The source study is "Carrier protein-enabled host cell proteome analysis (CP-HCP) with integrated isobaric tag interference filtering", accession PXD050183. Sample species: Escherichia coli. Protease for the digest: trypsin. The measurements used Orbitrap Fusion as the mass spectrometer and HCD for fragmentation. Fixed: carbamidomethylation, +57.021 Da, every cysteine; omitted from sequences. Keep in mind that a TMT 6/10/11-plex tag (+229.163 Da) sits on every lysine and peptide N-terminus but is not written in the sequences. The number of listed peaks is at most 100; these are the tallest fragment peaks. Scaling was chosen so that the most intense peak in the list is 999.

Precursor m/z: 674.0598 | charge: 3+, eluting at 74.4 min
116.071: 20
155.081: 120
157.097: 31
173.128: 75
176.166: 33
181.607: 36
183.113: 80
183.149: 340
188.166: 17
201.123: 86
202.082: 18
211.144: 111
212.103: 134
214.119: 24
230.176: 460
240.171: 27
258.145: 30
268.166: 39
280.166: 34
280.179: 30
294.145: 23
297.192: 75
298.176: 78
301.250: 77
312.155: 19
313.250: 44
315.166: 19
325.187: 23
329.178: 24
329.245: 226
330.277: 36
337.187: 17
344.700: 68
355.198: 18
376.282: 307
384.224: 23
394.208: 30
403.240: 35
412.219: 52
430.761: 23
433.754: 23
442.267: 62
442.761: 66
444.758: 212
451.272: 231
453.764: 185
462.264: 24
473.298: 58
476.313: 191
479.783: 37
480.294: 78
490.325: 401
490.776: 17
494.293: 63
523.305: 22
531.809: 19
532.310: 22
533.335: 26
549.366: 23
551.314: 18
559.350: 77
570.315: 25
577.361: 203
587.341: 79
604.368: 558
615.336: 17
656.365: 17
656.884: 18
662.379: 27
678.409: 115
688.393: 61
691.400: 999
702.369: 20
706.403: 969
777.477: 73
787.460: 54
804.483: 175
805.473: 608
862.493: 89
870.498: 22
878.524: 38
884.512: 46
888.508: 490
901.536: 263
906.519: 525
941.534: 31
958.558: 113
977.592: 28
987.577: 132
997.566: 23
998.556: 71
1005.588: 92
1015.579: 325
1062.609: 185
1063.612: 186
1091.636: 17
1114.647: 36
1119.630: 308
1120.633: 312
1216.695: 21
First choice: VFTEVTVGGPLSNNK - 0.99
Elemental formula: C85[13C]8H152N20[15N]2O27
Monoisotopic mass: 2019.1406 Da
Intensity explained: 84%
Backbone bonds with an ion: 14 of 14
Precursor neutral mass: 2019.158 Da
Fragment assignments: 155.081 = int. GP, 157.097 = int. VG, 173.128 = int. VT-CO, 183.113 = int. VT-H2O, 183.149 = int. PL-CO, 201.123 = int. VT, 202.082 = int. SN, 211.144 = int. PL, 212.103 = int. GGP, 214.119 = int. VGG, 258.145 = int. TVG, 268.166 = int. GPL, 280.166 = int. PLS-H2O, 298.176 = int. PLS, 301.250 = a1, 315.166 = int. LSN, 325.187 = int. GGPL, 329.245 = b1, 355.198 = int. GPLS, 376.282 = y1, 412.219 = int. PLSN, 442.267 = y6-H2O²⁺, 442.761 = y6-NH3²⁺, 451.272 = y6²⁺, 473.298 = y2-NH3, 476.313 = b2, 479.783 = y7²⁺, 490.325 = y2, 549.366 = a3, 559.350 = b3-H2O, 577.361 = b3, 587.341 = y3-NH3, 604.368 = y3, 678.409 = a4, 688.393 = b4-H2O, 691.400 = y4, 706.403 = b4, 777.477 = a5, 787.460 = b5-H2O, 804.483 = y5, 805.473 = b5, 878.524 = a6, 884.512 = y6-NH3, 888.508 = b6-H2O, 901.536 = y6, 906.519 = b6, 941.534 = y7-NH3, 958.558 = y7, 977.592 = a7, 987.577 = b7-H2O, 997.566 = y8-H2O, 998.556 = y8-NH3, 1005.588 = b7, 1015.579 = y8, 1062.609 = b8, 1063.612 = b8 M+1, 1091.636 = a9, 1114.647 = y9, 1119.630 = b9, 1120.633 = b9 M+1, 1216.695 = b10